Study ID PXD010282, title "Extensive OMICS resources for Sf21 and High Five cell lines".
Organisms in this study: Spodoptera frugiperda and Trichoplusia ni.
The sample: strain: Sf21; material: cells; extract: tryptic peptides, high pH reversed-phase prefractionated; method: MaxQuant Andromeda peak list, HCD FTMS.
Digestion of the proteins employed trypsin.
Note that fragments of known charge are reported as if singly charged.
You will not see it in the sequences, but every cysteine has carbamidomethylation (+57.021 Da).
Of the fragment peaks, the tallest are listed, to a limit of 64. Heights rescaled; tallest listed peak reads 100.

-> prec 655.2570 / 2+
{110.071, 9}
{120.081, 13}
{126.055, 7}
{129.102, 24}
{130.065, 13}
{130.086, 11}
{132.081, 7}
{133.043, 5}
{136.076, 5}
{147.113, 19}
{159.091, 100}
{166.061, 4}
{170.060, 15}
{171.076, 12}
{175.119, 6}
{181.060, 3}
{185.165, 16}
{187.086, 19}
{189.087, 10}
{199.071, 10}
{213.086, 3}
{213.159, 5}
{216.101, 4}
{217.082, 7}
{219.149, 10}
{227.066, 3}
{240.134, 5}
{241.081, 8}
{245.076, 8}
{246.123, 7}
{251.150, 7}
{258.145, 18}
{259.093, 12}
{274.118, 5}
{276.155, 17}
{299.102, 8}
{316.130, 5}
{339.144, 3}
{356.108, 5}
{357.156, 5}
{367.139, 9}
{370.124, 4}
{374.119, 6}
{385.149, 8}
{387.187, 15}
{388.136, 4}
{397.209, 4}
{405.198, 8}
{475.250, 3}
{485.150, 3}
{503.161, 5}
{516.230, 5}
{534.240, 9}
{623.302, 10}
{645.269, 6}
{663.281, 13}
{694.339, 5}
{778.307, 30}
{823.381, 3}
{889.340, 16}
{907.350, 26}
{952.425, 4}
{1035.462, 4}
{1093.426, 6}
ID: ESWEDEEEEK - 0.99
Theoretical neutral mass: 1308.4994 Da; Explained intensity: 65%; Bond coverage: 8 of 9; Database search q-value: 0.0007; Observed mass: 1308.499 Da
Ion assignments:
{110.071, 9} <?>
{120.081, 13} <?>
{126.055, 7} <?>
{129.102, 24} <y1-H2O>
{130.065, 13} <?>
{130.086, 11} <y1-NH3>
{132.081, 7} <?>
{133.043, 5} <?>
{136.076, 5} <?>
{147.113, 19} <y1>
{159.091, 100} <Imm-W>
{166.061, 4} <?>
{170.060, 15} <?>
{171.076, 12} <?>
{175.119, 6} <?>
{181.060, 3} <?>
{185.165, 16} <?>
{187.086, 19} <?>
{189.087, 10} <a2>
{199.071, 10} <b2-H2O>
{213.086, 3} <?>
{213.159, 5} <?>
{216.101, 4} <?>
{217.082, 7} <b2>
{219.149, 10} <?>
{227.066, 3} <internal ED-H2O>
{240.134, 5} <?>
{241.081, 8} <internal EE-H2O>
{245.076, 8} <internal ED>
{246.123, 7} <internal SW-CO>
{251.150, 7} <?>
{258.145, 18} <y2-H2O>
{259.093, 12} <internal EE>
{274.118, 5} <internal SW>
{276.155, 17} <y2>
{299.102, 8} <?>
{316.130, 5} <internal WE>
{339.144, 3} <?>
{356.108, 5} <internal EDE-H2O>
{357.156, 5} <?>
{367.139, 9} <?>
{370.124, 4} <internal EEE-H2O>
{374.119, 6} <internal EDE>
{385.149, 8} <b3-H2O>
{387.187, 15} <y3-H2O>
{388.136, 4} <internal EEE>
{397.209, 4} <?>
{405.198, 8} <y3>
{475.250, 3} <?>
{485.150, 3} <?>
{503.161, 5} <internal EDEE>
{516.230, 5} <y4-H2O>
{534.240, 9} <y4>
{623.302, 10} <?>
{645.269, 6} <y5-H2O>
{663.281, 13} <y5>
{694.339, 5} <?>
{778.307, 30} <y6>
{823.381, 3} <?>
{889.340, 16} <y7-H2O>
{907.350, 26} <y7>
{952.425, 4} <?>
{1035.462, 4} <?>
{1093.426, 6} <y8>